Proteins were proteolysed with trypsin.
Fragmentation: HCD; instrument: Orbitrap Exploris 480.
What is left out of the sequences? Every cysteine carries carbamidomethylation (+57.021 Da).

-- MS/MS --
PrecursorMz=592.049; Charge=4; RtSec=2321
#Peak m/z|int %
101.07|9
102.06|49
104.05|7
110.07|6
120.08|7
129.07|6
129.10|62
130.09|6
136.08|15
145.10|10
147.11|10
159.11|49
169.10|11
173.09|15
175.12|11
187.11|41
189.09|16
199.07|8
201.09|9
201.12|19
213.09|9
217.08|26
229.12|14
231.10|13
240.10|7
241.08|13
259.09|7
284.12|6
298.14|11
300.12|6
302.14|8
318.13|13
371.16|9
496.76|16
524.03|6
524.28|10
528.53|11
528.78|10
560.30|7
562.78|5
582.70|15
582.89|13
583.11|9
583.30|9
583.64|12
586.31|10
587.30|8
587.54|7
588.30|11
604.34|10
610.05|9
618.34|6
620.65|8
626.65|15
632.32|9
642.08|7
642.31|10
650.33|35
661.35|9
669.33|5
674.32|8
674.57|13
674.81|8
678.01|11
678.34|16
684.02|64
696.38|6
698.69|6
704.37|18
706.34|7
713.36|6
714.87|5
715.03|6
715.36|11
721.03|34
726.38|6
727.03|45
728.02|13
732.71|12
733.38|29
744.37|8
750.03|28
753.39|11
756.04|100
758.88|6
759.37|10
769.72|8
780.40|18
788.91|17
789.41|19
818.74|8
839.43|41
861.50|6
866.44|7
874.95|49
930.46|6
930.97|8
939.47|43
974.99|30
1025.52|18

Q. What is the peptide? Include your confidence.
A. VSETAEATANKAAEMKEATREK [99%]

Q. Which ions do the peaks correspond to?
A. 147.11: y1 +K, 604.34: y5, 733.38: y6 +E, 496.76: y8²⁺ +MK, 632.32: y11²⁺ +AAE, 696.38: y12²⁺ +K, 753.39: y13²⁺ +N, 788.91: y14²⁺ +A, 839.43: y15²⁺ +T, 874.95: y16²⁺ +A, 583.64: y16³⁺, 939.47: y17²⁺ +E, 626.65: y17³⁺, 974.99: y18²⁺ +A, 650.33: y18³⁺, 1025.52: y19²⁺ +T, 684.02: y19³⁺, 727.03: y20³⁺ +E, 756.04: y21³⁺ +S, 187.11: b2 +VS, 587.30: b12²⁺, 129.10: y1-H2O, 130.09: y1-NH3, 588.30: y10-NH3²⁺, 780.40: y14-NH3²⁺, 866.44: y16-NH3²⁺, 930.46: y17-H2O²⁺, 930.97: y17-NH3²⁺, 169.10: b2-H2O, 298.14: b3-H2O, 159.11: a2, 587.54: prec-H2O⁴⁺, 145.10: internal TA-CO, 173.09: internal TA, 189.09: internal SE-CO, 199.07: internal SE-H2O, 201.09: internal AE, 213.09: internal ET-H2O, 217.08: internal SE, 231.10: internal ET, 284.12: internal ETA-H2O, 300.12: internal SET-H2O, 302.14: internal ETA, 318.13: internal SET, 102.06: immonium E, 104.05: immonium M, 789.41: y14²⁺+i

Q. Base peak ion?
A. The signal at m/z 756.04 is annotated y21³⁺: the last 21 residues (SETAEATANKAAEMKEATREK), charge 3+.

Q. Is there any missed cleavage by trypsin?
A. The chain stayed uncut after K11, K16 and R20, which makes 3.